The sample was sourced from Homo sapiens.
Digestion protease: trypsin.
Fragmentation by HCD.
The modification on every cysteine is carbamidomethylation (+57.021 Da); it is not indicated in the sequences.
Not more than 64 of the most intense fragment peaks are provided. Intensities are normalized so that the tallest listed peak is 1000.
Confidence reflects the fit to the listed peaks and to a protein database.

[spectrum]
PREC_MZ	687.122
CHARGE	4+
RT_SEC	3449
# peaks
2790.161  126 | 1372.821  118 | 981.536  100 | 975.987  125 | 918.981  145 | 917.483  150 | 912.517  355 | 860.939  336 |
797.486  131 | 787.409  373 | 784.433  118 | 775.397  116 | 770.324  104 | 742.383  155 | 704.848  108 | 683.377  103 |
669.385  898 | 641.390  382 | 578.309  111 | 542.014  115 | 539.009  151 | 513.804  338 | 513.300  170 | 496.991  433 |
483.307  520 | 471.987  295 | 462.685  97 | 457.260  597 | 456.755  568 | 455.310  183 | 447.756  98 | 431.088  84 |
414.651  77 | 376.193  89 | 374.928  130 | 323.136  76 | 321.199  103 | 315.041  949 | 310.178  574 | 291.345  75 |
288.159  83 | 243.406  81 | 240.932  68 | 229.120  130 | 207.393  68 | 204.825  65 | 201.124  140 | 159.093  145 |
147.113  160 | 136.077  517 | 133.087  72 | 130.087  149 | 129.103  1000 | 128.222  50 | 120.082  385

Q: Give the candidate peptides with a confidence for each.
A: GRVGLWKDIFTVSMNEKFDLVYK (prob. 0.99)

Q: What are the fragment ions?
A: Imm-F 120.082; y1-H2O 129.103; y1-NH3 130.087; Imm-Y 136.077; y1 147.113; Imm-W 159.093; internal-TV 201.124; internal-DI 229.120; internal-TVS 288.159; y2 310.178; b8-H2O 2+ 447.756; a5 455.310; b8 2+ 456.755; b8 2+ 13C 457.260; b5 483.307; b9 2+ 513.300; y9 2+ 578.309; a6 641.390; b6 669.385; y6 784.433; y13 2+ 787.409; b7 797.486; y14 2+ 860.939; b8 912.517; b16 2+ 917.483; b17 2+ 981.536